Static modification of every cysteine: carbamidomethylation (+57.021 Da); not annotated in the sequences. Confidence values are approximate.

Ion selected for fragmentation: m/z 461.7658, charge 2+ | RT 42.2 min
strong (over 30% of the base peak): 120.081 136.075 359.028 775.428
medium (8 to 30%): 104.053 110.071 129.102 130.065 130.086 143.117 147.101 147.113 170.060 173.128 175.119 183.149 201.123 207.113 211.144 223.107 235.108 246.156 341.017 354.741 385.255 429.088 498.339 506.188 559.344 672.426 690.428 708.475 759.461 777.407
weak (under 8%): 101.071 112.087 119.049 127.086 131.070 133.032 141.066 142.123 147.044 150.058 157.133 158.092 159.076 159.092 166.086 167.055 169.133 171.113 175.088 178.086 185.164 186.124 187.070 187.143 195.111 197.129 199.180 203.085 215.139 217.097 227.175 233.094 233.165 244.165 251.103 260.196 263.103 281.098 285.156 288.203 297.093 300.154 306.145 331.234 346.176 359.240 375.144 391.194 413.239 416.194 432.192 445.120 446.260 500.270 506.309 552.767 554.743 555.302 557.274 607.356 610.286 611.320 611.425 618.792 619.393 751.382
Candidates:
* YSLIDALK (high)
Mods: none | Precursor mass error: -0.1 ppm | Matched intensity: 28% | Bonds covered: 7 of 7 | Stretches of unproven order: none
Assigned peaks: 129.102 y1-H2O, 130.086 y1-NH3, 136.075 imm(Y), 147.113 y1, 223.107 a2, 233.094 b2-H2O, 251.103 b2, 260.196 y2, 300.154 internal IDA, 331.234 y3, 346.176 b3-H2O, 413.239 internal LIDA, 446.260 y4, 559.344 y5, 672.426 y6, 759.461 y7

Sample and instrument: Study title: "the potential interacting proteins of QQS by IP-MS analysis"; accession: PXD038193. Sample organism: Arabidopsis thaliana. The sample: material: anthers; time: flower stage 12-15; genotype: QQS overexpression (35S:QQS-Flag); extract: anti-FLAG immunoprecipitation. The peptides result from digestion with trypsin. Acquisition: HCD on LTQ.